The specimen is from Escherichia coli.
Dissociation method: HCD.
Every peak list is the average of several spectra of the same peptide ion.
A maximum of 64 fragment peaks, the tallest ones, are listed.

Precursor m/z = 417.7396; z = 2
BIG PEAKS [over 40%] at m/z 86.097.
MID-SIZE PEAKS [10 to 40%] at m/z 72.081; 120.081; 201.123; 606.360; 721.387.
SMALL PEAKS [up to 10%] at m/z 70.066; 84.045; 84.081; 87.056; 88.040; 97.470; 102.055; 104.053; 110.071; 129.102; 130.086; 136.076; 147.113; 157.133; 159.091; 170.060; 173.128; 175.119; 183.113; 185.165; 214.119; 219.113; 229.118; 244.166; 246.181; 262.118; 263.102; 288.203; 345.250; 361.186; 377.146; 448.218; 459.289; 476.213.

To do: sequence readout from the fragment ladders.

Given a precursor m/z of 417.7396 and a charge of 2+, the neutral mass equals 833.465 Da.

The y series goes from the C-terminus, and its starting value is water plus a proton (19.018):
y1 147.113: +128.095 = K
y2 246.181: +99.068 = V
y3 345.250: +99.069 = V
y4 459.289: +114.039 = N
y5 606.360: +147.071 = F
y6 721.387: +115.027 = D
From the last y ion to the intact peptide (MH+): 113.08 = L/I

Peptide match LDFNVVK; calc. mass 833.465 Da. The mass differences alone cannot distinguish L from I.

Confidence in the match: firm
Assigned peaks: {"72.081": "Imm-V", "84.081": "Imm-K-NH3", "86.097": "Imm-L/I", "87.056": "Imm-N", "88.040": "Imm-D", "120.081": "Imm-F", "129.102": "y1-H2O", "130.086": "y1-NH3", "147.113": "y1", "201.123": "a2", "214.119": "internal NV", "229.118": "b2", "246.181": "y2", "262.118": "internal FN", "263.102": "internal DF", "345.250": "y3", "361.186": "internal FNV", "377.146": "internal DFN", "459.289": "y4", "476.213": "internal DFNV", "606.360": "y5", "721.387": "y6"}